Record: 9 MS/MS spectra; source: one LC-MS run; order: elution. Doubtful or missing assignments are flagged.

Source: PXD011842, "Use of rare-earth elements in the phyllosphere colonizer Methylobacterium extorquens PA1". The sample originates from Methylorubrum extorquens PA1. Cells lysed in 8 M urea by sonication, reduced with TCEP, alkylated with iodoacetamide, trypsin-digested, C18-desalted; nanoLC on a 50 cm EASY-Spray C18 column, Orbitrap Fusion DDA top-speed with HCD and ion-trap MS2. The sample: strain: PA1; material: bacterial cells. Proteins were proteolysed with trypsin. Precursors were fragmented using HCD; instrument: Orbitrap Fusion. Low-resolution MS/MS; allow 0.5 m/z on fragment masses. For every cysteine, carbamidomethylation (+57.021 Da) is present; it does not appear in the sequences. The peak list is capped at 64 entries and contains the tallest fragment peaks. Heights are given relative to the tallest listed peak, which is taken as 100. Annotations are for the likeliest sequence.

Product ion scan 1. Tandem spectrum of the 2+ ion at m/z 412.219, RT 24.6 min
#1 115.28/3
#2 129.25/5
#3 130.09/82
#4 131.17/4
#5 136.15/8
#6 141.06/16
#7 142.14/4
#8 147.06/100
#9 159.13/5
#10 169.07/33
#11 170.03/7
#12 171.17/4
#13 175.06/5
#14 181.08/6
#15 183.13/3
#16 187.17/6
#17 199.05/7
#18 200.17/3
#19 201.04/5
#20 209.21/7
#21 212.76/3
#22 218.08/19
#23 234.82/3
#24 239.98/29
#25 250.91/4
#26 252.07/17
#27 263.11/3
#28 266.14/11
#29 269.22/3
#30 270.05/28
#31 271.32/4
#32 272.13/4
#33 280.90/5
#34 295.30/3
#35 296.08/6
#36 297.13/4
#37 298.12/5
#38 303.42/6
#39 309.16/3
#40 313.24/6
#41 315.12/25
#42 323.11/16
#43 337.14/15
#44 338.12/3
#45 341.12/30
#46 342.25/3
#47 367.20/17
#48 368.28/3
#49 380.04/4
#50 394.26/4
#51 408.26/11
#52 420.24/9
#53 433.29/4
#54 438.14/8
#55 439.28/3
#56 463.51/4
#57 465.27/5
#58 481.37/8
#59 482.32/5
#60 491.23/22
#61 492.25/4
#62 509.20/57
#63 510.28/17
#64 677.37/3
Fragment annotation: nothing assigned
Best match: not identified

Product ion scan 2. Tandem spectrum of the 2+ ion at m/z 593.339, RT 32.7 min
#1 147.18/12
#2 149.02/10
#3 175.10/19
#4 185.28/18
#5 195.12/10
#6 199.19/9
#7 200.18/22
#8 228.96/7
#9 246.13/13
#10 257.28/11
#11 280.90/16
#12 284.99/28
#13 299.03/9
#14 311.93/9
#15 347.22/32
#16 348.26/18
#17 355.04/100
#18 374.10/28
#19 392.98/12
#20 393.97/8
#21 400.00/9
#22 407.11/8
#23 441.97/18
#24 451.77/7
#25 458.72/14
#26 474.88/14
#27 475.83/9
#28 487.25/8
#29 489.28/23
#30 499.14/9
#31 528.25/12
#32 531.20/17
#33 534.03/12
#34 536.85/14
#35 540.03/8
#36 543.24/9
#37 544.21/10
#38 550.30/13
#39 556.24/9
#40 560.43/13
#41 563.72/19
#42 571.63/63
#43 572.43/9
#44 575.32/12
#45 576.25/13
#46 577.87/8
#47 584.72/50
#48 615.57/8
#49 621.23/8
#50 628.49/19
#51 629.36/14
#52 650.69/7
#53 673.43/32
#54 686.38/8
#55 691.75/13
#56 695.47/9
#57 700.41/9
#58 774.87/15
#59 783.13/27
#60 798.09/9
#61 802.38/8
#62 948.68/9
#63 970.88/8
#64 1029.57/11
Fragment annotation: 175.10 y1, 347.22 y3, 802.38 y8, 458.72 y9 2+, 1029.57 y10, 584.72 p-H2O 2+
Best match: RLNAAITVDGR
Chance of being right: 40%

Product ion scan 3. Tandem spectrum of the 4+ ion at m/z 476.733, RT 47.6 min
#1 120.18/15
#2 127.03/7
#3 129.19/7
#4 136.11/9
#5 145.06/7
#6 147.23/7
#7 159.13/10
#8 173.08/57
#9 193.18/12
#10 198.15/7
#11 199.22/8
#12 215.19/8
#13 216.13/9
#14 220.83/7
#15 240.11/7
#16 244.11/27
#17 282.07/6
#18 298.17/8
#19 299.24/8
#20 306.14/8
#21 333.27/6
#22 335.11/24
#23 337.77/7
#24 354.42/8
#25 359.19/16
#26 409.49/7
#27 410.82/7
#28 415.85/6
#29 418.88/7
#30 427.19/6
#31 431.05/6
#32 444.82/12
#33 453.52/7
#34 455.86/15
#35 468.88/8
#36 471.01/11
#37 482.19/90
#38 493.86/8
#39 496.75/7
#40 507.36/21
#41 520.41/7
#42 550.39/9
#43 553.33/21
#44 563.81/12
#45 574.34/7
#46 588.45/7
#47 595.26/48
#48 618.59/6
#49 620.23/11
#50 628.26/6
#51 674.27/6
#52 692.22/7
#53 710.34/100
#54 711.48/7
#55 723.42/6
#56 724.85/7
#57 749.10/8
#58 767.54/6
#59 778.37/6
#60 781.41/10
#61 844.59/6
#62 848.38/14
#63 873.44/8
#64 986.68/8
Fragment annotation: nothing assigned
Best match: unidentified

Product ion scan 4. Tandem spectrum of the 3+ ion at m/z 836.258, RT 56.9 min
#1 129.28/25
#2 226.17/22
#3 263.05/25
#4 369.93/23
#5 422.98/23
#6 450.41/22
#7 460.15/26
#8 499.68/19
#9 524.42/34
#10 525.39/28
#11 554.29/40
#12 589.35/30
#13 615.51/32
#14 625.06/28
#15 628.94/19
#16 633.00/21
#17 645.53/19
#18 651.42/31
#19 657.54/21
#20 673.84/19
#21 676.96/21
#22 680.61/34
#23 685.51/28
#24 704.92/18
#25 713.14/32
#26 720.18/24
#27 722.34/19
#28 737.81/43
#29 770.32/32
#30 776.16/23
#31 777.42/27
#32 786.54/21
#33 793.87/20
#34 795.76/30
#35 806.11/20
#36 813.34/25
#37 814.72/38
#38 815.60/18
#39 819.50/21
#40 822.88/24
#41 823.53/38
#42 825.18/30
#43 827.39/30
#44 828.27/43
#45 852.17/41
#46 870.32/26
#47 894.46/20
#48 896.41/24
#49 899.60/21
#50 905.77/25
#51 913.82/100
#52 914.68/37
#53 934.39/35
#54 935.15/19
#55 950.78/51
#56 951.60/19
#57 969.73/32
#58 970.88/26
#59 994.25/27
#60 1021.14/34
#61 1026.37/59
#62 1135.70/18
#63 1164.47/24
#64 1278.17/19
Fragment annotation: nothing assigned
Best match: no confident match

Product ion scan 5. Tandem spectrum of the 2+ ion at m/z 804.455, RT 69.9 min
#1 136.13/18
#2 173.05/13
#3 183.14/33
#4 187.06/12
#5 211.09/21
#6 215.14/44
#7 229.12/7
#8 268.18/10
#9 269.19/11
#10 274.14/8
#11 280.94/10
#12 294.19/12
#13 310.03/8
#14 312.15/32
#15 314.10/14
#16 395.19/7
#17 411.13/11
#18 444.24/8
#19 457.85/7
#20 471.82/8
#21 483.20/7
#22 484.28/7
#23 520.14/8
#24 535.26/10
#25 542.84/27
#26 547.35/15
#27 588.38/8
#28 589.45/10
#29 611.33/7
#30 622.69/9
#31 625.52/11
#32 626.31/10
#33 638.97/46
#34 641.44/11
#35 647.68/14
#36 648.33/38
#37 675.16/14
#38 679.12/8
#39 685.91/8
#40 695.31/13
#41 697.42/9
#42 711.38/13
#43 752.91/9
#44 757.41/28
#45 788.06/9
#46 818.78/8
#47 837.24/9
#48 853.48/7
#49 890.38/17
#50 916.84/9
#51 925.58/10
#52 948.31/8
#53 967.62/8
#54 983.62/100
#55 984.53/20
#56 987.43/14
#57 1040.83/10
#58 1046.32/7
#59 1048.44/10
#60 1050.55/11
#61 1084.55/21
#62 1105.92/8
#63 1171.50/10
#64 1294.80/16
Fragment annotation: 547.35 y5, 757.41 y7, 983.62 y9, 1084.55 y10, 542.84 y10 2+, 1294.80 y12, 648.33 y12 2+, 697.42 y13 2+, 215.14 b2, 314.10 b3, 411.13 b4, 625.52 b6, 948.31 b9, 483.20 y9-H2O 2+, 638.97 y12-H2O 2+, 187.06 a2, 984.53 y9 isotope
Best match: TLVPLTPEPITAAER
Chance of being right: 95%
Bond coverage: 8 of 14

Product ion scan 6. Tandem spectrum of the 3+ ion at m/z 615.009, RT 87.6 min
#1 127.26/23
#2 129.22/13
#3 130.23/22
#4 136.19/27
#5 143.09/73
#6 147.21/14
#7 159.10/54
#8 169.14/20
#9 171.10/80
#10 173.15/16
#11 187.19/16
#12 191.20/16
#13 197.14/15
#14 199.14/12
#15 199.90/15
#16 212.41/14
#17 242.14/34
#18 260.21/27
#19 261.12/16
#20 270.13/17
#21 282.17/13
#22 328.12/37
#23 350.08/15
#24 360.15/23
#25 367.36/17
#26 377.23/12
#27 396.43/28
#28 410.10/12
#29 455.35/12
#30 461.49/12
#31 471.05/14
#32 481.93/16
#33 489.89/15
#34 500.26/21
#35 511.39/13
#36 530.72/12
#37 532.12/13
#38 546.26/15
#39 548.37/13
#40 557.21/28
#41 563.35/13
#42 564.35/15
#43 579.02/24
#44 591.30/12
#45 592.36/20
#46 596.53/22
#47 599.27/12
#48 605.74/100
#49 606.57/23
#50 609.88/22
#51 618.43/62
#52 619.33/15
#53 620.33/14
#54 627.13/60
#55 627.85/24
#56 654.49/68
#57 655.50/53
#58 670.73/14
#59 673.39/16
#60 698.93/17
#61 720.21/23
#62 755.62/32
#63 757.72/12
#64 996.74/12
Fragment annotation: nothing assigned
Best match: no peptide assigned

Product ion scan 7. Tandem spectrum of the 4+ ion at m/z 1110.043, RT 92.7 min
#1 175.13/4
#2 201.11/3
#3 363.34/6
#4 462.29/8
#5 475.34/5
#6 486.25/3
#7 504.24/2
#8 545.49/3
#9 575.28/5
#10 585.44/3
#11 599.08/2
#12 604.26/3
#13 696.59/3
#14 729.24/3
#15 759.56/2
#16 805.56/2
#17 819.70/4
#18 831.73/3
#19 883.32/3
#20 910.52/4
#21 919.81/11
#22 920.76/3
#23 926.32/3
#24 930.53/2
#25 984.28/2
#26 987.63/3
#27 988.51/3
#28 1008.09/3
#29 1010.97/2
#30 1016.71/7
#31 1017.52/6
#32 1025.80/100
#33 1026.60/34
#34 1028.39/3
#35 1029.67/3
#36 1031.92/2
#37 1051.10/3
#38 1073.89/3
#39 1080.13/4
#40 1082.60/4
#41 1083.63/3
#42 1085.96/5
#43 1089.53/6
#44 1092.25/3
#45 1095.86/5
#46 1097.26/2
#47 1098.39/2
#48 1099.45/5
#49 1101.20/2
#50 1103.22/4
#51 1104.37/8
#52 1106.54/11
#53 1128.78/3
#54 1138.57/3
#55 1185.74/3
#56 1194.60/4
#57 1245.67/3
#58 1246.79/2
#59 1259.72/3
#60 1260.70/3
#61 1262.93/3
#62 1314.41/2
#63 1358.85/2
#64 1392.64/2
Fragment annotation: nothing assigned
Best match: none found

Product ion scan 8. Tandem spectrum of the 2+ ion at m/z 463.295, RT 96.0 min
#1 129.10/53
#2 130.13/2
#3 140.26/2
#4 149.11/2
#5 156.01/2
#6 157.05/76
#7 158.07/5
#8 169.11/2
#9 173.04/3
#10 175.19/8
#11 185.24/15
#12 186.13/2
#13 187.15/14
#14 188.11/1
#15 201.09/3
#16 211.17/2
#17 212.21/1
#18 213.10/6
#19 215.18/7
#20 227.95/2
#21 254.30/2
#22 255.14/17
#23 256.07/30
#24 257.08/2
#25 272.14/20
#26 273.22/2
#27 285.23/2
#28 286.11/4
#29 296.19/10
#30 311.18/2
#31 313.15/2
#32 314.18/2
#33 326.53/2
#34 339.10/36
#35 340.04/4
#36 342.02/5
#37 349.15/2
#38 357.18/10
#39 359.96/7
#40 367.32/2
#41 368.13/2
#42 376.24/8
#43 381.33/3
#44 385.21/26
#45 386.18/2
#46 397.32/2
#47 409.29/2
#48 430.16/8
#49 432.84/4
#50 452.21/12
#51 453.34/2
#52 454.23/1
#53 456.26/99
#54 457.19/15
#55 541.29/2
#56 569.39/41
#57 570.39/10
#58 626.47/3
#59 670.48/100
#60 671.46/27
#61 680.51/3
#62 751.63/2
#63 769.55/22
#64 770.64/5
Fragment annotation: nothing assigned
Best match: no peptide assigned

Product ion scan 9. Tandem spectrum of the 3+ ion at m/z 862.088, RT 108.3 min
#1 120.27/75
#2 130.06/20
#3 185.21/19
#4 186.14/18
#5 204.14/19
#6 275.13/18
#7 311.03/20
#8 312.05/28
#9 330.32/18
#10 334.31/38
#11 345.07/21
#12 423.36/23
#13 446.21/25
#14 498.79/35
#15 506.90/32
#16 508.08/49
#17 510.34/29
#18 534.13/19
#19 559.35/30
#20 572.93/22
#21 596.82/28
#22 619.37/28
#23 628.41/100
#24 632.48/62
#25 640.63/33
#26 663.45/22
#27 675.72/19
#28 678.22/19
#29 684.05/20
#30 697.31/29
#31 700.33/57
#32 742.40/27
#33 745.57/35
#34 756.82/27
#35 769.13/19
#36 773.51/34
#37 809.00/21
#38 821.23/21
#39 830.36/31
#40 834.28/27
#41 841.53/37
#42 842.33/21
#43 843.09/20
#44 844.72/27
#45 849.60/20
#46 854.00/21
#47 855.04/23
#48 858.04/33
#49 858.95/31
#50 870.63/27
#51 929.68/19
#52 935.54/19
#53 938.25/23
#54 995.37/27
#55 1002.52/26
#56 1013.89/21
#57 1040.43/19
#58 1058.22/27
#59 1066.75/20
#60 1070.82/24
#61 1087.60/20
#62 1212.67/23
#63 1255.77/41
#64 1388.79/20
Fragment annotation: 204.14 y2, 446.21 y4, 632.48 y6, 745.57 y7, 275.13 b2-H2O, 855.04 b15-H2O 2+, 120.27 imm F
Best match: EYELSFEDFAVPANNLLGEIEGK
Chance of being right: 85%
Bond coverage: 4 of 22